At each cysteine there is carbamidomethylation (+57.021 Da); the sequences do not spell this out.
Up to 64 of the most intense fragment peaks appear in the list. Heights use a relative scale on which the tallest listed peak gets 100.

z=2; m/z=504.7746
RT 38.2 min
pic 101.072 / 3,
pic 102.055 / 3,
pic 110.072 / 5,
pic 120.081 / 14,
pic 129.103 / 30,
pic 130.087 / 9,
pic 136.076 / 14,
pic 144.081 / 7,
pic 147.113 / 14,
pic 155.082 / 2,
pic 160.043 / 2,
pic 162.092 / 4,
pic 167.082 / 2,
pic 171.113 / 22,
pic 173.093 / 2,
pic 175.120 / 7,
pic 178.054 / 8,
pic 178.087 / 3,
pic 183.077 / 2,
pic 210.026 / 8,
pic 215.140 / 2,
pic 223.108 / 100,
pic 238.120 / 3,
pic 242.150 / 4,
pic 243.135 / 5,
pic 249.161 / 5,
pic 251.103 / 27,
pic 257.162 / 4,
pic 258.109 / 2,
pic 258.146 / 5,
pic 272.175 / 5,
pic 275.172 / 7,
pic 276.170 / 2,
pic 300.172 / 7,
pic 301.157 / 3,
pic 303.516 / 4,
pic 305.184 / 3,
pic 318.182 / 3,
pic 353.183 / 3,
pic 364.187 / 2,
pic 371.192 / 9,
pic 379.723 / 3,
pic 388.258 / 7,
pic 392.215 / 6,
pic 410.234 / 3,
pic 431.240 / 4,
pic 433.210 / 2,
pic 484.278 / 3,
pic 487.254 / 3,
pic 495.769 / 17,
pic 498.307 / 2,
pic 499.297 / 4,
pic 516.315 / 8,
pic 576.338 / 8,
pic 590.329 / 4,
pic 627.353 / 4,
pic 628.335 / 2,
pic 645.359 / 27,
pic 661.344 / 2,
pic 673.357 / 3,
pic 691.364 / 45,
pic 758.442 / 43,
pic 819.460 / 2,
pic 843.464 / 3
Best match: SYIEQLQK
Probability: 99%
Chemical formula: C45H73N11O15; Theoretical neutral mass: 1007.5288 Da; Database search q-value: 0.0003; Protein: S-layer homology domain-containing protein (KB449_16070, A0ABT6TI58); Location: 38-45
Peak labels: 101.072 -> immonium Q; 102.055 -> immonium E; 129.103 -> y1-H2O; 130.087 -> y1-NH3; 136.076 -> immonium Y; 147.113 -> y1; 215.140 -> internal IE-CO; 223.108 -> a2; 242.150 -> internal QL; 243.135 -> internal IE; 251.103 -> b2; 257.162 -> y2-H2O; 258.109 -> internal EQ; 258.146 -> y2-NH3; 275.172 -> y2; 353.183 -> internal IEQ-H2O; 364.187 -> b3; 371.192 -> internal IEQ; 379.723 -> y6^2; 388.258 -> y3; 484.278 -> internal IEQL; 495.769 -> p-H2O^2; 498.307 -> y4-H2O; 516.315 -> y4; 627.353 -> y5-H2O; 628.335 -> y5-NH3; 645.359 -> y5; 758.442 -> y6

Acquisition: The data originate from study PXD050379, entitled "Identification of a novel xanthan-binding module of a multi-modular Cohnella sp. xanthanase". Material from Cohnella sp. was analysed. Proteolysis was carried out with trypsin. The instrument was Q Exactive HF, and the fragmentation method was HCD.